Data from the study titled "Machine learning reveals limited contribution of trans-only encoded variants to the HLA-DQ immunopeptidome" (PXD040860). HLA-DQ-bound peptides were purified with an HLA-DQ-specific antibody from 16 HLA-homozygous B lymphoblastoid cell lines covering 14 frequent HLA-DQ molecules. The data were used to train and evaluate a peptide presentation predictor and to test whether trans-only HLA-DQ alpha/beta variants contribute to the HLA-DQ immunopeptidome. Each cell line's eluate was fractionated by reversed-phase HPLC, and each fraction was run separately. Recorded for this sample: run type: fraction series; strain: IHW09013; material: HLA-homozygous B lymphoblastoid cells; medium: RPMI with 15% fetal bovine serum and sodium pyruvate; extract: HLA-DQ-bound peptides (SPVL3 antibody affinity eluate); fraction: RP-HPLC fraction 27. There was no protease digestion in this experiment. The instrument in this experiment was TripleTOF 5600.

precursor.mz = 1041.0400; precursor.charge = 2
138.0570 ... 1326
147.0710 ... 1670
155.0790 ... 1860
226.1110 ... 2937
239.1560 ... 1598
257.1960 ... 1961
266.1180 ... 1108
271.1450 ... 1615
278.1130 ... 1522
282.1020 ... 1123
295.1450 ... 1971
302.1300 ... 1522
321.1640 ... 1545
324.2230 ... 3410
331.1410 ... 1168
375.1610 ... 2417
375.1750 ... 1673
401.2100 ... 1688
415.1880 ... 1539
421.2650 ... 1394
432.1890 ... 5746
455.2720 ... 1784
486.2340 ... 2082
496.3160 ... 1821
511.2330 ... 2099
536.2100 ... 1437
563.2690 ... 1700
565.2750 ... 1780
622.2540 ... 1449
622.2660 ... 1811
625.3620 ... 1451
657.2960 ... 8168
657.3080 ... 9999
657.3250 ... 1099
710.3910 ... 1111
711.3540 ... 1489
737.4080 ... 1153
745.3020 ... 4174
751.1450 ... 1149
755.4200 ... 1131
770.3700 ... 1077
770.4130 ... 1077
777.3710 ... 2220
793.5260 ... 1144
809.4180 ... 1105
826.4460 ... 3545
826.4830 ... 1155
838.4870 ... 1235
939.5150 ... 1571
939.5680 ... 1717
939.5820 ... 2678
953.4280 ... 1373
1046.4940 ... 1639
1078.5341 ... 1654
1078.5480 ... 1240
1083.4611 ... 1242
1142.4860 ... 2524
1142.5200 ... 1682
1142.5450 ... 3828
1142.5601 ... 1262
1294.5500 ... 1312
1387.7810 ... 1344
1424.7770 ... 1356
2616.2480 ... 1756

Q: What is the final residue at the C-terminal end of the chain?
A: Residue: glutamine (Q).

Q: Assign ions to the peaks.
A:
147.07: y1
155.08: b2-H2O
278.11: y2
324.22: int. PLL
331.14: int. MQA
375.18: y3
432.19: y4
455.27: int. PLLM
486.23: int. PM[Oxidation]GAL
496.32: b5
511.23: int. PQGPM
657.31: y6
737.41: b7-H2O
755.42: b7
770.37: y7
809.42: b8-NH3
826.45: b8
939.52: b9
1078.53: y11-CH4SO
1142.55: y11
1424.78: b14

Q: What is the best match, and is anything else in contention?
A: ATPLLMQALPM[Oxidation]GALPQGPMQ
Posterior probability: 99%
Runners-up: -

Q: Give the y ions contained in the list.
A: y1, y2, y3, y4, y6, y7 and y11.

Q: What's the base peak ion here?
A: m/z 657.3080 = y6; the last 6 residues (PQGPMQ), charge 1+.

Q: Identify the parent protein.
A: HLA class II histocompatibility antigen gamma chain (CD74, P04233), residues 110 to 129.